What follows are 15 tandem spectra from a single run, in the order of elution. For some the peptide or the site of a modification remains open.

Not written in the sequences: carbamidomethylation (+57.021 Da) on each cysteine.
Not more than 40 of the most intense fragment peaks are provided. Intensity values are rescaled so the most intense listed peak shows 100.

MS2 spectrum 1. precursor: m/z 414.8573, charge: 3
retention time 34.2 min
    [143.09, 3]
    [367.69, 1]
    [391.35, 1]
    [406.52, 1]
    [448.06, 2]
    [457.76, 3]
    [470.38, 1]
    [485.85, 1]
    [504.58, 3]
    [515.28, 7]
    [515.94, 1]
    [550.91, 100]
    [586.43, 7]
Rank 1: AAADEALEHCR 90%
Monoisotopic mass: 1241.5459 Da | Error: +3.4 ppm | Explained intensity: 91% | Bonds covered: 4 of 10 | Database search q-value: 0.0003
Identified fragments: 143.09 b2, 457.76 y7^2, 515.28 y8^2, 550.91 y9^2, 586.43 y10^2

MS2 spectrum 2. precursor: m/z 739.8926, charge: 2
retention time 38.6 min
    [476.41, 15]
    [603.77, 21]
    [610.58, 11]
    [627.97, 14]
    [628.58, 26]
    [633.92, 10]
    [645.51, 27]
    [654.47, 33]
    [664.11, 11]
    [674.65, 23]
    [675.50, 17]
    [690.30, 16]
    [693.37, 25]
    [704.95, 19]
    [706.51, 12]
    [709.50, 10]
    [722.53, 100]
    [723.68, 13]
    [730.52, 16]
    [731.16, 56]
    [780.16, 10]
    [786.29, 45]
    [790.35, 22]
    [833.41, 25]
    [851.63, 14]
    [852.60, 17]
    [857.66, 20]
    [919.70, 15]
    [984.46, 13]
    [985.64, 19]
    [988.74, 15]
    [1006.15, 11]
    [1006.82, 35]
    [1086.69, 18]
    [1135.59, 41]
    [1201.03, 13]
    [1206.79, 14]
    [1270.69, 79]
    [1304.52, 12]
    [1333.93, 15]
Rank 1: AHALTQASAPQVER 99%
Monoisotopic mass: 1477.7637 Da | Error: +4.7 ppm | Explained intensity: 37% | Bonds covered: 6 of 13 | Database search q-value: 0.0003
Identified fragments: 476.41 b5-H2O, 628.58 y5, 693.37 b7, 731.16 precursor-H2O^2, 786.29 y7, 833.41 b9-H2O, 851.63 b9, 857.66 y8, 985.64 y9, 1086.69 y10, 1270.69 y12

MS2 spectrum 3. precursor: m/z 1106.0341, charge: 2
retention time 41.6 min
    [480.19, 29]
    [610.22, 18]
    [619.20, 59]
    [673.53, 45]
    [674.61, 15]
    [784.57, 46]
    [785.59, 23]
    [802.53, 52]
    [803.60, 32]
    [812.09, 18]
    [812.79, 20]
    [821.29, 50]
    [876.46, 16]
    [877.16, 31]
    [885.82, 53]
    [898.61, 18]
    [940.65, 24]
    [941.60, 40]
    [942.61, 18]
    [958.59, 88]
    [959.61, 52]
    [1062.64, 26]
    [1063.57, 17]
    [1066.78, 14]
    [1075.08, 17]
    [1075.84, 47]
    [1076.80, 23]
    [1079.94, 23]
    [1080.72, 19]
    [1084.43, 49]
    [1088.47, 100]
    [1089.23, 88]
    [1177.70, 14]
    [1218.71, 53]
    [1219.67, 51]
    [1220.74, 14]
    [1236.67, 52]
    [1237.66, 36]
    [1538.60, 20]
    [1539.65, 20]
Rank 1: AQIEETTSDYDREKLQER 90%
Monoisotopic mass: 2210.0451 Da | Error: +3.9 ppm | Explained intensity: 43% | Bonds covered: 6 of 17 | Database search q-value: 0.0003
Identified fragments: 619.20 y9^2, 673.53 y5, 674.61 y5+i, 802.53 y6, 803.60 y6+i, 812.09 y13-H2O^2, 821.29 y13^2, 876.46 y14-H2O^2, 885.82 y14^2, 940.65 y7-H2O, 958.59 y7, 959.61 y7+i, 1236.67 y9, 1237.66 y9+i, 1538.60 b13

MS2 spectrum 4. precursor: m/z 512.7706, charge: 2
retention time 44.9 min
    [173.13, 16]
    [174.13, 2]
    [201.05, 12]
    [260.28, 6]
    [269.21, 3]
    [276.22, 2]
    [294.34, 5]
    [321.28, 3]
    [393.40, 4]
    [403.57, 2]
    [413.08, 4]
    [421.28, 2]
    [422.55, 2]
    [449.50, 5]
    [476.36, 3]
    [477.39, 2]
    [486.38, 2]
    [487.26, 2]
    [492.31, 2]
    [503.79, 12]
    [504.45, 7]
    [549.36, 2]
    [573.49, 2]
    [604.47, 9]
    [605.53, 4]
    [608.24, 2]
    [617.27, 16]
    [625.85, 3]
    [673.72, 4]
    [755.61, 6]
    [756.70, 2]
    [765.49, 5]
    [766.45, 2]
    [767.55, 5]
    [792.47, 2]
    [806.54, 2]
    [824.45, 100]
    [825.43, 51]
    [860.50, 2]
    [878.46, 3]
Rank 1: SIGYQTDIK 99%
Monoisotopic mass: 1023.5237 Da | Error: +2.9 ppm | Explained intensity: 74% | Bonds covered: 6 of 8 | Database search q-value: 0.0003
Identified fragments: 173.13 a2, 201.05 b2, 260.28 y2, 421.28 b4, 476.36 y4, 503.79 precursor-H2O^2, 549.36 b5, 604.47 y5, 605.53 y5+i, 765.49 b7, 766.45 b7+i, 767.55 y6, 824.45 y7, 825.43 y7+i, 860.50 b8-H2O, 878.46 b8

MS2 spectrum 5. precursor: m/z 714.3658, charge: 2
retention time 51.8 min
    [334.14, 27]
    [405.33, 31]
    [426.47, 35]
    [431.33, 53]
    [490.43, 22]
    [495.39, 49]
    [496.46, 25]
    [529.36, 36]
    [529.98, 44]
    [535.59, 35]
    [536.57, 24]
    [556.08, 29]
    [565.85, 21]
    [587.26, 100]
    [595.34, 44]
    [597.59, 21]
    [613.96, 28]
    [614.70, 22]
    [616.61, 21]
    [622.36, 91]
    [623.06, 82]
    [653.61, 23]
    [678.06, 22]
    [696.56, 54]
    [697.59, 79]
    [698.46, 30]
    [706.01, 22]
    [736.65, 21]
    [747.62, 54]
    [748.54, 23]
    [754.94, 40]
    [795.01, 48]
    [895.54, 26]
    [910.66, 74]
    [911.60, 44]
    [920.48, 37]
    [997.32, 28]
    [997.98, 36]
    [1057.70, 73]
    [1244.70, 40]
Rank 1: AIADFYNSDVGKK 99%
Monoisotopic mass: 1426.7092 Da | Error: +5.5 ppm | Explained intensity: 35% | Bonds covered: 6 of 12 | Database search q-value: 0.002
Identified fragments: 431.33 y4, 490.43 a5, 587.26 y10^2, 622.36 y11^2, 747.62 y7, 748.54 y7+i, 910.66 y8, 911.60 y8+i, 997.32 b9, 1057.70 y9

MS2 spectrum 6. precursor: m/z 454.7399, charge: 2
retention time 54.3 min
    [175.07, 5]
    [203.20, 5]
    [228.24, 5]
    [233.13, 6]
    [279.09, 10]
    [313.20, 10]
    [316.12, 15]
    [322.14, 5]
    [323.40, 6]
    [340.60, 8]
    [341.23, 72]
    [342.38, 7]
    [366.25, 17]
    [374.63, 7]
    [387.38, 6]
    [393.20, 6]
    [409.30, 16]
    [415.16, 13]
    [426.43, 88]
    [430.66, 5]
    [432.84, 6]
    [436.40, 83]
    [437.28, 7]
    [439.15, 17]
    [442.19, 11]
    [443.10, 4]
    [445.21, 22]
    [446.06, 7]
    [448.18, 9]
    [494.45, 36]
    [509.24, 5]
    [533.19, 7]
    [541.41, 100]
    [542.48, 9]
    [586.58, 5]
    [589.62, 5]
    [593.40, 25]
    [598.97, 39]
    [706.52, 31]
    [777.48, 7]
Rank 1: MALVTSMR 99%
Monoisotopic mass: 907.4619 Da | Error: +3.6 ppm | Explained intensity: 19% | Bonds covered: 5 of 7 | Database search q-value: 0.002
Identified fragments: 203.20 b2, 316.12 b3, 387.38 a4, 393.20 y3, 415.16 b4, 494.45 y4, 593.40 y5, 706.52 y6, 777.48 y7

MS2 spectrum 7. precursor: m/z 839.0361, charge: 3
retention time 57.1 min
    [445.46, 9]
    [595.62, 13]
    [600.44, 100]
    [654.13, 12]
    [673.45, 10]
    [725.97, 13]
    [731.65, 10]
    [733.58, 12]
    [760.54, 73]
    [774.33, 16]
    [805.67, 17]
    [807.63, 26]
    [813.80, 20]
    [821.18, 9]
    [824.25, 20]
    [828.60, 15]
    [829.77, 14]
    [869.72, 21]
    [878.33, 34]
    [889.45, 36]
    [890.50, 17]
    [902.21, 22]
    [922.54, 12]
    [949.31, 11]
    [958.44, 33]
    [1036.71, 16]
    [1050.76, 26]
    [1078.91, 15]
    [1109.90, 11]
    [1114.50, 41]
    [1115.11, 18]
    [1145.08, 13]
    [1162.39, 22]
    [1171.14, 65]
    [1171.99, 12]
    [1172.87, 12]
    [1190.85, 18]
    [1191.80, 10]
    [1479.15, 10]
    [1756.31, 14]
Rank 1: IIASQCTQCGACEFECPSGAIR 90%
Monoisotopic mass: 2514.0760 Da | Error: +4.2 ppm | Explained intensity: 71% | Bonds covered: 14 of 21 | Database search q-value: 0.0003
Identified fragments: 445.46 y8^2, 600.44 y6, 673.45 b6, 731.65 b13-H2O^2, 760.54 y7, 774.33 b7, 807.63 y14^2, 813.80 b14^2, 869.72 b15-H2O^2, 878.33 b15^2, 889.45 y8, 890.50 y8+i, 958.44 b16^2, 1036.71 y9, 1050.76 b18^2, 1078.91 b19^2, 1109.90 y19^2, 1114.50 b20^2, 1145.08 y20^2, 1171.14 b21^2, 1190.85 b11, 1191.80 b11+i

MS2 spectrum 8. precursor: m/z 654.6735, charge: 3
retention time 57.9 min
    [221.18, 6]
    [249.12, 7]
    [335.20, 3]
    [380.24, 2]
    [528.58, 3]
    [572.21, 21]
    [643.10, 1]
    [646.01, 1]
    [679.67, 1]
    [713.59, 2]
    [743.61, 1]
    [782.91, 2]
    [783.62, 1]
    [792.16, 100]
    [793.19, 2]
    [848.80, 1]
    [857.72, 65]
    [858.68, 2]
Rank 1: TFMPQSQNTVDPVKLEK 90%
Monoisotopic mass: 1960.9928 Da | Error: +3.0 ppm | Explained intensity: 92% | Bonds covered: 2 of 16 | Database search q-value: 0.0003
Identified fragments: 221.18 a2, 249.12 b2, 528.58 y14^3, 572.21 y10^2 or y15^3, 792.16 y14^2, 857.72 y15^2

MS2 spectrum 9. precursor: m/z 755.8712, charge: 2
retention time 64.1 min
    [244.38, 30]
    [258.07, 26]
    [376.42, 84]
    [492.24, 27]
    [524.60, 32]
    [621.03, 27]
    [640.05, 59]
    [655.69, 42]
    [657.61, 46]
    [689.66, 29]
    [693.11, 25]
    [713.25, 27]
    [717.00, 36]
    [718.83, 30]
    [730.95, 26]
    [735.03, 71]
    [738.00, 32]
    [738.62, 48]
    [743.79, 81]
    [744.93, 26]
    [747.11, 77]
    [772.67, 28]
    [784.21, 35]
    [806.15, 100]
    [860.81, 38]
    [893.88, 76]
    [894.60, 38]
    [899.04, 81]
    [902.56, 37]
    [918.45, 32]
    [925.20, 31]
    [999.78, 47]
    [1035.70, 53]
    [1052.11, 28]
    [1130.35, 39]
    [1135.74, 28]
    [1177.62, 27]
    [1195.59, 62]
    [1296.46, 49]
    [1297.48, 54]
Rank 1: TLTDEDFEALTQK 90%
Monoisotopic mass: 1509.7199 Da | Error: +5.3 ppm | Explained intensity: 22% | Bonds covered: 4 of 12 | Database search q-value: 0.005
Identified fragments: 258.07 y2-NH3, 376.42 y3, 689.66 y6, 747.11 precursor-H2O^2, 1135.74 b10, 1177.62 y10-H2O, 1195.59 y10, 1296.46 y11

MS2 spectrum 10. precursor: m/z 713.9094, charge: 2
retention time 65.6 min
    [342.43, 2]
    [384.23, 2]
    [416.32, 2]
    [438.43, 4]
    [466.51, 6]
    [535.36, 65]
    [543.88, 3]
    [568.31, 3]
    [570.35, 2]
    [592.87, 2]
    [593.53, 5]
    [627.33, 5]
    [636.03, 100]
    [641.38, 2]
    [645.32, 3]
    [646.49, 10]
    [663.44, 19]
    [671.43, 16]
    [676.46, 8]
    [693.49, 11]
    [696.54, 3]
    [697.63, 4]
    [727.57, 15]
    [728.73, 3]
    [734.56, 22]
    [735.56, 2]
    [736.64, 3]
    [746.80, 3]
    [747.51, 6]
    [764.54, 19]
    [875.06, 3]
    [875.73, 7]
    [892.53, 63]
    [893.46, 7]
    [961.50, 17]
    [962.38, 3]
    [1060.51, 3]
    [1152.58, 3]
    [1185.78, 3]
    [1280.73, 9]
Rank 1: GVPLVNIAQPYQK 99%
Monoisotopic mass: 1425.7980 Da | Error: +4.4 ppm | Explained intensity: 82% | Bonds covered: 8 of 12 | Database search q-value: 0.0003
Identified fragments: 466.51 b5, 535.36 y4, 636.03 y11^2, 645.32 y5-H2O, 646.49 y5-NH3, 663.44 y5, 676.46 b7-NH3, 693.49 b7, 734.56 y6, 735.56 y6+i, 747.51 b8-NH3, 764.54 b8, 875.73 b9-NH3, 892.53 b9, 893.46 b9+i, 961.50 y8, 962.38 y8+i, 1060.51 y9, 1152.58 b11, 1280.73 b12

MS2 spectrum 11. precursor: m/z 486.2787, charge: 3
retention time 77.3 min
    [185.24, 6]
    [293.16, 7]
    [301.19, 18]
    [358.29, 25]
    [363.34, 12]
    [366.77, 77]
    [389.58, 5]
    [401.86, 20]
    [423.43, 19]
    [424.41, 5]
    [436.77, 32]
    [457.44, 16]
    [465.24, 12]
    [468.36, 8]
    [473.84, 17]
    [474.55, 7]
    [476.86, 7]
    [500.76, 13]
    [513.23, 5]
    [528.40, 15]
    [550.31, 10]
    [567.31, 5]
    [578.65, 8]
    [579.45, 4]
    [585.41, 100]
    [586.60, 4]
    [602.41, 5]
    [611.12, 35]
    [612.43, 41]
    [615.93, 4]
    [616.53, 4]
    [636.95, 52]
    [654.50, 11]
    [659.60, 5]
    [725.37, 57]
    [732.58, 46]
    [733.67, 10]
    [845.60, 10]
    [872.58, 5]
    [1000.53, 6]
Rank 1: ALAADAVLFGAVGGPK 99%
Monoisotopic mass: 1455.8086 Da | Error: +3.9 ppm | Explained intensity: 81% | Bonds covered: 9 of 15 | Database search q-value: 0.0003
Identified fragments: 185.24 b2, 293.16 y7^2, 301.19 y3, 358.29 y4, 363.34 b8^2, 366.77 y8^2, 423.43 y9^2, 436.77 b9^2, 457.44 y5, 465.24 b10^2, 500.76 b11^2, 513.23 b6, 528.40 y6, 550.31 b12^2, 567.31 y7-H2O, 585.41 y7, 586.60 y7+i, 612.43 b7, 636.95 y14^2, 725.37 b8, 732.58 y8, 733.67 y8+i, 845.60 y9, 872.58 b9, 1000.53 b11

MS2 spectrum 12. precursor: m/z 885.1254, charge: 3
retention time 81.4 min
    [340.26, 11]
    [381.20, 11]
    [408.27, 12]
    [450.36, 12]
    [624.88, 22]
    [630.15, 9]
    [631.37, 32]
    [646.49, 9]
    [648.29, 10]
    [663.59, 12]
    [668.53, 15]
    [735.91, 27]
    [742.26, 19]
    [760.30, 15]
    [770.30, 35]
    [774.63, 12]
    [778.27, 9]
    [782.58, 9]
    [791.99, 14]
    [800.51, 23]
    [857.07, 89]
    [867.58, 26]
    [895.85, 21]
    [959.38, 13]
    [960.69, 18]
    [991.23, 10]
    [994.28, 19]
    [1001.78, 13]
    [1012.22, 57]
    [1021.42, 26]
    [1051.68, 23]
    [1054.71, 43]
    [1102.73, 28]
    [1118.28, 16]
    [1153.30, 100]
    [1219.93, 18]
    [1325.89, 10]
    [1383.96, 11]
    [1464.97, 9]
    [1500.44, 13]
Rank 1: [-17.0265]-QFAGDEPNVIVPISTPSAQAVVSSTR 90%
Monoisotopic mass: 2652.3395 Da | Error: +5.6 ppm | Explained intensity: 37% | Bonds covered: 6 of 25 | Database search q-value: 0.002
Identified fragments: 450.36 y4, 631.37 b6, 648.29 y6, 742.26 y15-H2O^2, 800.51 y16^2, 857.07 y17^2, 959.38 b19-H2O^2, 1012.22 y20^2, 1054.71 b10, 1102.73 y11

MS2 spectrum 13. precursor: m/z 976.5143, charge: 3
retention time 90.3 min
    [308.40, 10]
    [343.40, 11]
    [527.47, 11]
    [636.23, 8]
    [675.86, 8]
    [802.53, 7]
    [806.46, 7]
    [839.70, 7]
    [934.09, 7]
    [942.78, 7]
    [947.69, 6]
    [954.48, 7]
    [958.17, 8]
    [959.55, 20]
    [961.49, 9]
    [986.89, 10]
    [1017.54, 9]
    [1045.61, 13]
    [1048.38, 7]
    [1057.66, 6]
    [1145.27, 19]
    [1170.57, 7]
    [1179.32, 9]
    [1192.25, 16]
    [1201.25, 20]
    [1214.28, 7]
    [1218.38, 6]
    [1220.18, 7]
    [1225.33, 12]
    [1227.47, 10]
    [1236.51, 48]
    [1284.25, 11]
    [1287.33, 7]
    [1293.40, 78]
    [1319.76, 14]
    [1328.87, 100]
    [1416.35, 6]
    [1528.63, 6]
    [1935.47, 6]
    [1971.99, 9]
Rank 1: AGLIQDSPNYQDIISSTVDAQALALAPR 60%
Identified fragments: 343.40 y3, 527.47 y5, 839.70 y8, 1170.57 b11-NH3, 1192.25 b23-H2O^2, 1201.25 b23^2, 1214.28 y23-H2O^2, 1236.51 b24^2, 1284.25 b25-H2O^2, 1287.33 y24^2, 1293.40 b25^2, 1319.76 b26-H2O^2, 1328.87 b26^2

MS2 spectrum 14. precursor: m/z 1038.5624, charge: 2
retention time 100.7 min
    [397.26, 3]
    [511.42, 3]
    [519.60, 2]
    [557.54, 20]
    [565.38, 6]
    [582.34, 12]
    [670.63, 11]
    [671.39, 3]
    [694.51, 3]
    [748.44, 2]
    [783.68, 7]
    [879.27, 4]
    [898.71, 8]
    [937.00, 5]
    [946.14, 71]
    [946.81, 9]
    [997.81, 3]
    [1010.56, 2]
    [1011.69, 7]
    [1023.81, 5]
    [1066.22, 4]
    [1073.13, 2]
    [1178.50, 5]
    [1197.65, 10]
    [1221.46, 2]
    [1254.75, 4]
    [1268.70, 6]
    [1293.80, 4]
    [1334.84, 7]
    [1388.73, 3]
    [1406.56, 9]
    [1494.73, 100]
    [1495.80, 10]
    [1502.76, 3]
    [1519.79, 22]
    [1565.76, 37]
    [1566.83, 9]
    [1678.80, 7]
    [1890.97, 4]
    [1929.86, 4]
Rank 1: GQPDIAPEAWIDLLPDVVK 99%
Monoisotopic mass: 2075.0939 Da | Error: +7.9 ppm | Explained intensity: 87% | Bonds covered: 12 of 18 | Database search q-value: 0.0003
Identified fragments: 511.42 b5, 557.54 y5, 565.38 b6-NH3, 582.34 b6, 670.63 y6, 879.27 b9, 898.71 y8, 937.00 y17-H2O^2, 946.14 y17^2, 1011.69 y9, 1178.50 b11, 1197.65 y10, 1268.70 y11, 1293.80 b12, 1388.73 b13-H2O, 1406.56 b13, 1494.73 y13, 1495.80 y13+i, 1502.76 b14-NH3, 1519.79 b14, 1565.76 y14, 1566.83 y14+i, 1678.80 y15, 1890.97 y17, 1929.86 b18

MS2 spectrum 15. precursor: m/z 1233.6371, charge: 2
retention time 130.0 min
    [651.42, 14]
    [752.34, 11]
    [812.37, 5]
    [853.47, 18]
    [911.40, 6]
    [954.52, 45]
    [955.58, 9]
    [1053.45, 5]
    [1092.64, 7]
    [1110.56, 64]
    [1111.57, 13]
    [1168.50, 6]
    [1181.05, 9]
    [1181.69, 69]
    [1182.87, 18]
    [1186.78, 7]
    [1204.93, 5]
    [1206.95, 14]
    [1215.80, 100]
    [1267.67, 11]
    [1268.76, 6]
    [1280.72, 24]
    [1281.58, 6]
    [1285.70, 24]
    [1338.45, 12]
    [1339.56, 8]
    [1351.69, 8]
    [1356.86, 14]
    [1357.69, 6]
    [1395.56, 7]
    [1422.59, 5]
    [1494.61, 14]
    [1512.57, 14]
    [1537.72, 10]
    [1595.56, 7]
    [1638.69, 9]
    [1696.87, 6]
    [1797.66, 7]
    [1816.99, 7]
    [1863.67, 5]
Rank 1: LTSVIAATATDAAVAGVTTTSTDNSK 90%
Monoisotopic mass: 2465.2497 Da | Error: +4.0 ppm | Explained intensity: 65% | Bonds covered: 12 of 25 | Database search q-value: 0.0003
Identified fragments: 651.42 y6, 752.34 y7, 853.47 y8, 911.40 b10-H2O, 954.52 y9, 955.58 y9+i, 1053.45 y10, 1092.64 y11-H2O, 1110.56 y11, 1111.57 y11+i, 1181.69 y12, 1182.87 y12+i, 1186.78 b13, 1267.67 b14-H2O, 1268.76 b14-H2O+i, 1280.72 y13, 1281.58 y13+i, 1285.70 b14, 1351.69 y14, 1356.86 b15, 1357.69 b15+i, 1422.59 y15, 1537.72 y16, 1638.69 y17, 1696.87 b19-H2O

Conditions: Bacteroid proteomes of near isogenic Rhizobium leguminosarum strains were compared between pea nodules (bv. viciae A34) and common bean nodules (bv. phaseoli 4292). Absolute protein abundance was measured with a Hi3 spike-in standard, using three biological replicates each run three times. Sample conditions: material: root nodule bacteroids. Peptides were produced with trypsin as the protease. The spectra come from LTQ Orbitrap, and fragmentation was by CID. Low-resolution MS/MS; allow 0.5 m/z on fragment masses.